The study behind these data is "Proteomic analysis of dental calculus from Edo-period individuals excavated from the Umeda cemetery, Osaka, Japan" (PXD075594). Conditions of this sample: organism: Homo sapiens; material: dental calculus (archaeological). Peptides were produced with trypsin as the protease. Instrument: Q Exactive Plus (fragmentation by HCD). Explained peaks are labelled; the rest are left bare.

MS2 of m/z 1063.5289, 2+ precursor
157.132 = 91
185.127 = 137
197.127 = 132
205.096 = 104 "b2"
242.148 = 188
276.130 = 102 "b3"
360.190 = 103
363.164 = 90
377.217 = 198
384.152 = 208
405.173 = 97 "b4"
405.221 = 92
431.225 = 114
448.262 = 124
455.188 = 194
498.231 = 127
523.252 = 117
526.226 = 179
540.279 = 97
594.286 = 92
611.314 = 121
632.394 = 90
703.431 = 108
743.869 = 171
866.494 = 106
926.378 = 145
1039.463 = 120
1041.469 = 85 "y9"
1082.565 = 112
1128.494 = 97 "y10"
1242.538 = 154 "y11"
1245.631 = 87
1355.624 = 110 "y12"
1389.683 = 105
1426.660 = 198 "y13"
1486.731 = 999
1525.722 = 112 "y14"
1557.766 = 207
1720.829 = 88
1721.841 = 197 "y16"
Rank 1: FGAEPVVALNSFTSDTDVEK
How sure: 90%
Modified residues: none
Molecular formula: C94H144N22O34
Calculated monoisotopic mass: 2125.0215 Da
Precursor error: +10.2 ppm
Explained intensity: 21%
Bond coverage: 9 of 19
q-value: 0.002
Measured neutral mass: 2125.043 Da